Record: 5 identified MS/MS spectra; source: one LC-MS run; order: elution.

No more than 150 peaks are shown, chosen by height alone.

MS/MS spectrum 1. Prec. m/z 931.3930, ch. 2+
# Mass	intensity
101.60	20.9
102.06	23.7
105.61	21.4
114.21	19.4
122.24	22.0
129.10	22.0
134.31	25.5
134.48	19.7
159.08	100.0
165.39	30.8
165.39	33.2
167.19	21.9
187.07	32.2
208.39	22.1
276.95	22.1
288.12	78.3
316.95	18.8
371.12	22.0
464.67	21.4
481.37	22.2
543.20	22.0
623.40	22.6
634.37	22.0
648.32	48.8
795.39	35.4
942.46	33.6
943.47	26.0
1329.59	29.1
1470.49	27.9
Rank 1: TGEEDEEEFFC(cam)NRAK with an M+1 precursor, 90%
Modifications: carbamidomethylation on C11 | Intensity explained: 53%
Assigned peaks: 648.32 -> y5; 795.39 -> y6; 942.46 -> y7; 1329.59 -> y10; 159.08 -> b2; 288.12 -> b3; 129.10 -> y1-H2O; 1470.49 -> b12-NH3; 187.07 -> internal-GE; 102.06 -> imm E; 943.47 -> y7 M+1

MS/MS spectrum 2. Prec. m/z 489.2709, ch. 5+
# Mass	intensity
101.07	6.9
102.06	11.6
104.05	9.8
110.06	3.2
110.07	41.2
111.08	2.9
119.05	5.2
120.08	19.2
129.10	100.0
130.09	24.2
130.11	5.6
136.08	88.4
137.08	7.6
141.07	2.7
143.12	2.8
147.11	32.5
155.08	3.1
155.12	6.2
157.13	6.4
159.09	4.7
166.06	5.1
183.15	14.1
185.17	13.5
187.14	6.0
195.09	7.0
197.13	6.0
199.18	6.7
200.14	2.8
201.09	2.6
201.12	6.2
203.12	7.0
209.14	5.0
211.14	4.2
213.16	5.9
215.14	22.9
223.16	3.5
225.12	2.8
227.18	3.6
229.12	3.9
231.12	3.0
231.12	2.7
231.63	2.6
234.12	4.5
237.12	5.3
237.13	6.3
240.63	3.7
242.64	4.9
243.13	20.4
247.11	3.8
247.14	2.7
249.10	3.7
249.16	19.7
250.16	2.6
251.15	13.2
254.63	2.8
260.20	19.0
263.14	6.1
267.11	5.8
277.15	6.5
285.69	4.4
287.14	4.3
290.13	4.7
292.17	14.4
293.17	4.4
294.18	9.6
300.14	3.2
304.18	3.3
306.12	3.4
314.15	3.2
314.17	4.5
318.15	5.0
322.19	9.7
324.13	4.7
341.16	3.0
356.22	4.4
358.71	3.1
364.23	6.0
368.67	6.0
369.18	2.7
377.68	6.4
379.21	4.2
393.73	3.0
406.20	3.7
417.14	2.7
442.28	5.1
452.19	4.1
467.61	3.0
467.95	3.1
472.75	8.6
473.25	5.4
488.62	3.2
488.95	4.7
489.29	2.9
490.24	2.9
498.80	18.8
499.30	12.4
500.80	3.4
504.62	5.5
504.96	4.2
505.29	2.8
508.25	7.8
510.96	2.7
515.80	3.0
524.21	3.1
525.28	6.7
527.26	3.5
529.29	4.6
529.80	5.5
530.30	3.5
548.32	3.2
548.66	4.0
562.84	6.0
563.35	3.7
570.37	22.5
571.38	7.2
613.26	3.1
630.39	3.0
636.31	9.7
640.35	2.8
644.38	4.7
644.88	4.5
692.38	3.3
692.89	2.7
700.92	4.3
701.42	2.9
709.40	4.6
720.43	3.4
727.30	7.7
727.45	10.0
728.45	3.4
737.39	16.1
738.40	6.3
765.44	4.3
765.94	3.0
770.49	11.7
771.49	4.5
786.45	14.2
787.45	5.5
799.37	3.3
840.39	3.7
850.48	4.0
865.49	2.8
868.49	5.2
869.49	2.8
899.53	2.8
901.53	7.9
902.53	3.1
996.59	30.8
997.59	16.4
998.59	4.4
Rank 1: ALHGEQYLELYKPLPRSGELK with an M+1 precursor, 99%
Modifications: none | Intensity explained: 48%
Assigned peaks: 147.11 -> y1; 260.20 -> y2; 786.45 -> y7; 393.73 -> y7(2+); 899.53 -> y8; 996.59 -> y9; 498.80 -> y9(2+); 562.84 -> y10(2+); 644.38 -> y11(2+); 700.92 -> y12(2+); 467.61 -> y12(3+); 765.44 -> y13(2+); 548.32 -> y14(3+); 322.19 -> b3; 379.21 -> b4; 508.25 -> b5; 254.63 -> b5(2+); 636.31 -> b6; 799.37 -> b7; 129.10 -> y1-H2O; 130.09 -> y1-NH3; 304.18 -> b3-H2O; 157.13 -> a2; 306.12 -> internal-HGE-H2O; 324.13 -> internal-HGE; 356.22 -> internal-LEL; 406.20 -> internal-YLE; 452.19 -> internal-HGEQ; 527.26 -> internal-PRSGE; 101.07 -> imm Q; 102.06 -> imm E; 110.07 -> imm H; 136.08 -> imm Y; 111.08 -> imm H M+1; 130.11 -> y1-H2O M+1; 137.08 -> imm Y M+1; 467.95 -> y12(3+) M+1; 499.30 -> y9(2+) M+1; 548.66 -> y14(3+) M+1; 563.35 -> y10(2+) M+1; 644.88 -> y11(2+) M+1; 701.42 -> y12(2+) M+1; 765.94 -> y13(2+) M+1; 787.45 -> y7 M+1; 997.59 -> y9 M+1; 998.59 -> y9 M+2

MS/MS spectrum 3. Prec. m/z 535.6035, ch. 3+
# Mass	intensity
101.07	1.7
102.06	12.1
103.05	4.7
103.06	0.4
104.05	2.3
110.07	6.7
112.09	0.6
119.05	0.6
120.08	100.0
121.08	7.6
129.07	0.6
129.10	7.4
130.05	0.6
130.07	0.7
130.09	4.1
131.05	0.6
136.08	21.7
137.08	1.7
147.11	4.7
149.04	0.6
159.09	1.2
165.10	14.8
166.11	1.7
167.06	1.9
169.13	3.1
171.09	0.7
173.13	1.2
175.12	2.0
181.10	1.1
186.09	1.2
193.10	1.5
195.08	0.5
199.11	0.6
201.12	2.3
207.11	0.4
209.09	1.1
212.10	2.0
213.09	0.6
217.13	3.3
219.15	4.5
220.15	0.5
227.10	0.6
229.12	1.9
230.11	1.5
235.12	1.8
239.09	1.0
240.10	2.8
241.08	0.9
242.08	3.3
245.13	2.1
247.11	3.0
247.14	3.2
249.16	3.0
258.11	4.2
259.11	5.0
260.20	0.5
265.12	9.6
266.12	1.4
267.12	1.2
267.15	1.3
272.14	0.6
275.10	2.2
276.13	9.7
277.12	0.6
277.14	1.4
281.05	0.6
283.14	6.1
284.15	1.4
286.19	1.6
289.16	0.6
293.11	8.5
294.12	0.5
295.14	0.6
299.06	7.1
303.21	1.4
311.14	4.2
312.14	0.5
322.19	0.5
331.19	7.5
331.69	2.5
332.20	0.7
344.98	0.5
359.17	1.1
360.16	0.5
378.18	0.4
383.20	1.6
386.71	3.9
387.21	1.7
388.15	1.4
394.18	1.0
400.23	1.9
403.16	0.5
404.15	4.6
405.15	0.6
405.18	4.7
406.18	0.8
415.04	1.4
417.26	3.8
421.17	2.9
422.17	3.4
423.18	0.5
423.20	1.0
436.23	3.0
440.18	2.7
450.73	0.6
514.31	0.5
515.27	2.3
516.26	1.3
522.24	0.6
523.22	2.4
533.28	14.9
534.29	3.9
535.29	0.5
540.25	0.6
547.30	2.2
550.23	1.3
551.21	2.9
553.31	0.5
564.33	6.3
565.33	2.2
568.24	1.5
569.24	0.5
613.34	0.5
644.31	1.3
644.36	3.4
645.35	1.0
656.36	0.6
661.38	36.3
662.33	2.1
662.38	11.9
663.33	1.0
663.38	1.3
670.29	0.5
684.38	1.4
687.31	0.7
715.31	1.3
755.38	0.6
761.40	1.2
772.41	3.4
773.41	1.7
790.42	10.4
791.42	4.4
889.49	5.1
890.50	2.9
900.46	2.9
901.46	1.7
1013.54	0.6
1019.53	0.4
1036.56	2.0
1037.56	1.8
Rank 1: FQEYFVEPFNRK with an M+1 precursor, 99%
Modifications: none | Intensity explained: 74%
Assigned peaks: 147.11 -> y1; 303.21 -> y2; 417.26 -> y3; 564.33 -> y4; 661.38 -> y5; 331.19 -> y5(2+); 790.42 -> y6; 889.49 -> y7; 1036.56 -> y8; 276.13 -> b2; 405.18 -> b3; 568.24 -> b4; 715.31 -> b5; 129.10 -> y1-H2O; 130.09 -> y1-NH3; 286.19 -> y2-NH3; 400.23 -> y3-NH3; 547.30 -> y4-NH3; 772.41 -> y6-H2O; 386.71 -> y6-H2O(2+); 1019.53 -> y8-NH3; 259.11 -> b2-NH3; 388.15 -> b3-NH3; 550.23 -> b4-H2O; 551.21 -> b4-NH3; 540.25 -> a4; 687.31 -> a5; 199.11 -> internal-EP-CO; 201.12 -> internal-VE-CO; 209.09 -> internal-EP-H2O; 217.13 -> internal-PF-CO; 219.15 -> internal-FV-CO; 227.10 -> internal-EP; 229.12 -> internal-VE; 230.11 -> internal-QE-CO; 240.10 -> internal-QE-H2O; 245.13 -> internal-PF; 247.14 -> internal-FV; 258.11 -> internal-QE; 265.12 -> internal-EY-CO; 275.10 -> internal-EY-H2O; 283.14 -> internal-YF-CO; 293.11 -> internal-EY; 311.14 -> internal-YF; 359.17 -> internal-PFN; 403.16 -> internal-QEY-H2O; 421.17 -> internal-QEY; 422.17 -> internal-EYF-H2O; 440.18 -> internal-EYF; 515.27 -> internal-PFNR; 101.07 -> imm Q; 102.06 -> imm E; 112.09 -> imm R-NH3; 120.08 -> imm F; 136.08 -> imm Y; 103.06 -> imm E M+1; 121.08 -> imm F M+1; 137.08 -> imm Y M+1; 220.15 -> internal-FV-CO M+1; 266.12 -> internal-EY-CO M+1; 277.14 -> b2 M+1; 284.15 -> internal-YF-CO M+1; 294.12 -> internal-EY M+1; 312.14 -> internal-YF M+1; 331.69 -> y5(2+) M+1; 332.20 -> y5(2+) M+2; 387.21 -> y6-H2O(2+) M+1; 406.18 -> b3 M+1; 423.18 -> internal-EYF-H2O M+1; 565.33 -> y4 M+1; 569.24 -> b4 M+1; 662.38 -> y5 M+1; 663.38 -> y5 M+2; 791.42 -> y6 M+1; 890.50 -> y7 M+1; 1037.56 -> y8 M+1

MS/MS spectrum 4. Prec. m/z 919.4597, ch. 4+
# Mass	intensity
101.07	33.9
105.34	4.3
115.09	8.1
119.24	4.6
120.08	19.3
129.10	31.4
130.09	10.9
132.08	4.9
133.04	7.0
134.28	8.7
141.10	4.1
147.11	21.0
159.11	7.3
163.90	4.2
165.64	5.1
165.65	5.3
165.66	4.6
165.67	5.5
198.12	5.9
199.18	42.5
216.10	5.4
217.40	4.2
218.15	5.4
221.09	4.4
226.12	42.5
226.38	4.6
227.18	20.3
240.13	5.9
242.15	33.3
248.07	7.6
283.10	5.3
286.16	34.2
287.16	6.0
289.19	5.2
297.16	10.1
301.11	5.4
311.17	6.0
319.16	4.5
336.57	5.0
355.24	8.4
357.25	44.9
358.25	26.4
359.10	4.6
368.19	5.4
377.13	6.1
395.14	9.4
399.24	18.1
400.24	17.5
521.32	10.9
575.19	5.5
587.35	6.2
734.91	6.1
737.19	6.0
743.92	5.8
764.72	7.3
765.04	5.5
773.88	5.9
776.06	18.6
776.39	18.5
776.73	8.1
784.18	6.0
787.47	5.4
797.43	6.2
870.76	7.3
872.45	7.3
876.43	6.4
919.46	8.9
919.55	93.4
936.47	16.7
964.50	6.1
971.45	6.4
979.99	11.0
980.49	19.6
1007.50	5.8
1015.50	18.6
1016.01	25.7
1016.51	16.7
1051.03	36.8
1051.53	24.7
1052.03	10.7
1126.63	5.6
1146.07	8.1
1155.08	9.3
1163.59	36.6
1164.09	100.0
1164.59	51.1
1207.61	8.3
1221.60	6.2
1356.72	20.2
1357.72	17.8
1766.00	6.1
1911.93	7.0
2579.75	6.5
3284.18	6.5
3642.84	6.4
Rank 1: LLQSC(cam)FSVLQGDPQAASEEEKPTAQRSEGIQAAK with an M+1 precursor, 90%
Modifications: carbamidomethylation on C5 | Intensity explained: 53%
Assigned peaks: 147.11 -> y1; 218.15 -> y2; 289.19 -> y3; 587.35 -> y6; 1356.72 -> y13; 936.47 -> y17(2+); 979.99 -> y18(2+); 1015.50 -> y19(2+); 1051.03 -> y20(2+); 1163.59 -> y22(2+); 776.06 -> y22(3+); 227.18 -> b2; 355.24 -> b3; 129.10 -> y1-H2O; 130.09 -> y1-NH3; 1155.08 -> y22-NH3(2+); 199.18 -> a2; 297.16 -> internal-PQA; 301.11 -> internal-QGD; 368.19 -> internal-PQAA; 377.13 -> internal-SC(cam)F-H2O; 395.14 -> internal-SC(cam)F; 101.07 -> imm Q; 120.08 -> imm F; 133.04 -> imm C(cam); 776.39 -> y22(3+) M+1; 776.73 -> y22(3+) M+2; 980.49 -> y18(2+) M+1; 1016.01 -> y19(2+) M+1; 1016.51 -> y19(2+) M+2; 1051.53 -> y20(2+) M+1; 1052.03 -> y20(2+) M+2; 1164.09 -> y22(2+) M+1; 1164.59 -> y22(2+) M+2; 1357.72 -> y13 M+1

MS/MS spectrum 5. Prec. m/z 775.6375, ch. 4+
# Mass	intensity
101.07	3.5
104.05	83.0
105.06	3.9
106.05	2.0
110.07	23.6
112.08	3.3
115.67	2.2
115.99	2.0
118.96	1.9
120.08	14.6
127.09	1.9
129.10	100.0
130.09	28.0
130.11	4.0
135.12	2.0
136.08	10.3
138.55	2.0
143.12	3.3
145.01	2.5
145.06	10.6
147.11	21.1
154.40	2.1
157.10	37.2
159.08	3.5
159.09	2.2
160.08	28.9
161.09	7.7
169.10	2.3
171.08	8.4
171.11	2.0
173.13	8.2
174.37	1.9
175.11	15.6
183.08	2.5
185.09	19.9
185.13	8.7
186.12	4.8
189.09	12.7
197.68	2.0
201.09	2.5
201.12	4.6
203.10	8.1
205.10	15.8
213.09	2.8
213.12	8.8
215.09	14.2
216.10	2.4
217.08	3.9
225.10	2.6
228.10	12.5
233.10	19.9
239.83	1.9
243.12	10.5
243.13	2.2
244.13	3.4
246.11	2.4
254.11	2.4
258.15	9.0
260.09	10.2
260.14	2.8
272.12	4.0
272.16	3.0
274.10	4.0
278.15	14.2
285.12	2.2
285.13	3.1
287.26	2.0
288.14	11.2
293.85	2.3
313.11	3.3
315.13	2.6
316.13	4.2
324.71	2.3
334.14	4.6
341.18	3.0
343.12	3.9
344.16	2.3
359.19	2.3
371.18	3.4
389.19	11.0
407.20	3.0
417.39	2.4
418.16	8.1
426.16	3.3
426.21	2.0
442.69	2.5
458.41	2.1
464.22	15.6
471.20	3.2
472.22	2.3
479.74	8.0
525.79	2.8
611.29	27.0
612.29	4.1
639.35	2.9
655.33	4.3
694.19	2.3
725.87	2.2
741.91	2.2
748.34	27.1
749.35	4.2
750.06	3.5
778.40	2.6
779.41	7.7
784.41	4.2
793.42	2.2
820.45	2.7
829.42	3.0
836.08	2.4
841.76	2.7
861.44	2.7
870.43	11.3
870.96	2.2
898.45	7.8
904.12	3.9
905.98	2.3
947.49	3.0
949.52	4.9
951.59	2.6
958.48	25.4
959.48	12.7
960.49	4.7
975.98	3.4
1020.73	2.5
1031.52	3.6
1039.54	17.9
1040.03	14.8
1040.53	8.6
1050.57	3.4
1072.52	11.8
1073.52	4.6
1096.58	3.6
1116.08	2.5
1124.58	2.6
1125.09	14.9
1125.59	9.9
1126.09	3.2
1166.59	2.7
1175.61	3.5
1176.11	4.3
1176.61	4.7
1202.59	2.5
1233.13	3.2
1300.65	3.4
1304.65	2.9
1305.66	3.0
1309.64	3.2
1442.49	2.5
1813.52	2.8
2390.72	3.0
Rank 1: GVMTTSGDTGLSVIRAHDVQNPLHFGEMK with an M+2 precursor, 99%
Modifications: none | Intensity explained: 72%
Assigned peaks: 147.11 -> y1; 278.15 -> y2; 407.20 -> y3; 464.22 -> y4; 611.29 -> y5; 748.34 -> y6; 861.44 -> y7; 958.48 -> y8; 479.74 -> y8(2+); 1072.52 -> y9; 1039.54 -> y18(2+); 1124.58 -> y20(2+); 750.06 -> y20(3+); 1304.65 -> y24(2+); 157.10 -> b2; 288.14 -> b3; 389.19 -> b4; 130.09 -> y1-NH3; 1116.08 -> y20-NH3(2+); 371.18 -> b4-H2O; 1166.59 -> b23-H2O(2+); 129.10 -> a2; 260.14 -> a3; 143.12 -> internal-GL-CO; 145.06 -> internal-SG; 159.08 -> internal-TG; 161.09 -> internal-TS-CO; 171.08 -> internal-TS-H2O; 171.11 -> internal-GL; 173.13 -> internal-LS-CO; 175.11 -> internal-TT-CO; 185.09 -> internal-TT-H2O; 189.09 -> internal-TS; 201.12 -> internal-LS; 203.10 -> internal-TT; 205.10 -> internal-MT-CO; 215.09 -> internal-MT-H2O; 217.08 -> internal-DT; 228.10 -> internal-TSG-H2O; 233.10 -> internal-MT; 246.11 -> internal-TSG; 258.15 -> internal-GLS; 260.09 -> internal-SGD; 272.16 -> internal-TGL; 274.10 -> internal-GDT; 285.13 -> internal-HF; 316.13 -> internal-FGE-H2O; 334.14 -> internal-FGE; 359.19 -> internal-TGLS; 471.20 -> internal-HFGE; 101.07 -> imm Q; 104.05 -> imm M; 110.07 -> imm H; 120.08 -> imm F; 105.06 -> imm M M+1; 130.11 -> a2 M+1; 612.29 -> y5 M+1; 749.35 -> y6 M+1; 959.48 -> y8 M+1; 960.49 -> y8 M+2; 1040.03 -> y18(2+) M+1; 1040.53 -> y18(2+) M+2; 1073.52 -> y9 M+1; 1125.09 -> y20(2+) M+1; 1125.59 -> y20(2+) M+2; 1126.09 -> y20(2+) M+3

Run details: The sample analysed here came from Mus musculus. The sample: fraction: SAX fraction pH 3. Digestion of the proteins employed trypsin. The data were collected using HCD fragmentation.